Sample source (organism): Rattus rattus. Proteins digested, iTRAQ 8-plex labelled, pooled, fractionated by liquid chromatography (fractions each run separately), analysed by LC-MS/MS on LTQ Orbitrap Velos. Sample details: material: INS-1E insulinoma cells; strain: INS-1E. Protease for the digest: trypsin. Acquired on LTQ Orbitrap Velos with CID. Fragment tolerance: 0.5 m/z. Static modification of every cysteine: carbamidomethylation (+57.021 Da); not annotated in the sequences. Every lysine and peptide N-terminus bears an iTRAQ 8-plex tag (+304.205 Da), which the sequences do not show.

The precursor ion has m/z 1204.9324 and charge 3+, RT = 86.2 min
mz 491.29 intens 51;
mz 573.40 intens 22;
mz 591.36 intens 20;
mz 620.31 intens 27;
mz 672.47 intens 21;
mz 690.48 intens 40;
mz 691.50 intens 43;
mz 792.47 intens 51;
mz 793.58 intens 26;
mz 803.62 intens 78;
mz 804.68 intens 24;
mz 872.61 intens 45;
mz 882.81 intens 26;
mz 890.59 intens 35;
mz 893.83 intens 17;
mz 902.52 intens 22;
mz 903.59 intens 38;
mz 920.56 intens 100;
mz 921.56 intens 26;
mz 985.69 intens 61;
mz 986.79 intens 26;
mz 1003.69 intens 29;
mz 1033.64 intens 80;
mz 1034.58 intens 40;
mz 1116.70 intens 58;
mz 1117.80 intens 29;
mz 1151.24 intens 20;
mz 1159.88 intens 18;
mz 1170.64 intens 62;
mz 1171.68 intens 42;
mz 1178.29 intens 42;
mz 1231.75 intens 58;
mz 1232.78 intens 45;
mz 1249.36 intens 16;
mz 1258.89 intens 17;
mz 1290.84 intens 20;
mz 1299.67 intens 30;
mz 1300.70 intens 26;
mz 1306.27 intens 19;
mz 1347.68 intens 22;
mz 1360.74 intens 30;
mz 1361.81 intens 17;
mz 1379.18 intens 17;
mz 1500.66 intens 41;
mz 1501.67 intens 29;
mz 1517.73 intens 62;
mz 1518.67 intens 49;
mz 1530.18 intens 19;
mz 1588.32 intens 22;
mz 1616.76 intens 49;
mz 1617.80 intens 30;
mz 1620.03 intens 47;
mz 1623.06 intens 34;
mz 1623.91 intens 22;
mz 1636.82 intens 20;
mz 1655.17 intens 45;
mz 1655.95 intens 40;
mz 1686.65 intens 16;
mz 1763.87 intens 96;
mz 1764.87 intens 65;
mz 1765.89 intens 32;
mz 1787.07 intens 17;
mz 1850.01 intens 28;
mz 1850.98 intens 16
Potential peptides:
#1 AGGTVLSILDEM(+15.99)ENVFVW(+31.99)EHLQTAETQSR: 90%
Elemental formula: C149[13C]7H246N41[15N]O54S
Monoisotopic mass: 3611.7720 Da
Share of listed intensity explained: 75%
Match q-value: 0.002
Observed mass: 3611.775 Da
Residues the ladder does not order: A1-T4, M12-E13, N14-V15, T26-R29
Matched peaks:
mz 491.29 intens 51 y4;
mz 573.40 intens 22 b4-H2O;
mz 591.36 intens 20 b4;
mz 620.31 intens 27 y5;
mz 672.47 intens 21 b5-H2O;
mz 690.48 intens 40 b5;
mz 691.50 intens 43 y6;
mz 792.47 intens 51 y7;
mz 793.58 intens 26 y7 M+1;
mz 803.62 intens 78 b6;
mz 804.68 intens 24 b6 M+1;
mz 872.61 intens 45 b7-H2O;
mz 882.81 intens 26 y14²⁺;
mz 890.59 intens 35 b7;
mz 893.83 intens 17 none;
mz 902.52 intens 22 y8-H2O;
mz 903.59 intens 38 none;
mz 920.56 intens 100 y8;
mz 921.56 intens 26 y8 M+1;
mz 985.69 intens 61 b8-H2O;
mz 986.79 intens 26 b8-H2O M+1;
mz 1003.69 intens 29 b8;
mz 1033.64 intens 80 y9;
mz 1034.58 intens 40 y9 M+1;
mz 1116.70 intens 58 b9;
mz 1117.80 intens 29 b9 M+1;
mz 1151.24 intens 20 none;
mz 1159.88 intens 18 none;
mz 1170.64 intens 62 y10;
mz 1171.68 intens 42 y10 M+1;
mz 1178.29 intens 42 none;
mz 1231.75 intens 58 b10;
mz 1232.78 intens 45 b10 M+1;
mz 1249.36 intens 16 y20²⁺;
mz 1258.89 intens 17 none;
mz 1290.84 intens 20 b20²⁺;
mz 1299.67 intens 30 y11;
mz 1300.70 intens 26 y11 M+1;
mz 1306.27 intens 19 none;
mz 1347.68 intens 22 none;
mz 1360.74 intens 30 b11;
mz 1361.81 intens 17 b11 M+1;
mz 1379.18 intens 17 none;
mz 1500.66 intens 41 none;
mz 1501.67 intens 29 none;
mz 1517.73 intens 62 y12;
mz 1518.67 intens 49 y12 M+1;
mz 1530.18 intens 19 none;
mz 1588.32 intens 22 none;
mz 1616.76 intens 49 y13;
mz 1617.80 intens 30 y13 M+1;
mz 1620.03 intens 47 none;
mz 1623.06 intens 34 none;
mz 1623.91 intens 22 none;
mz 1636.82 intens 20 b13;
mz 1655.17 intens 45 none;
mz 1655.95 intens 40 none;
mz 1686.65 intens 16 none;
mz 1763.87 intens 96 y14;
mz 1764.87 intens 65 y14 M+1;
mz 1765.89 intens 32 none;
mz 1787.07 intens 17 none;
mz 1850.01 intens 28 b15;
mz 1850.98 intens 16 b15 M+1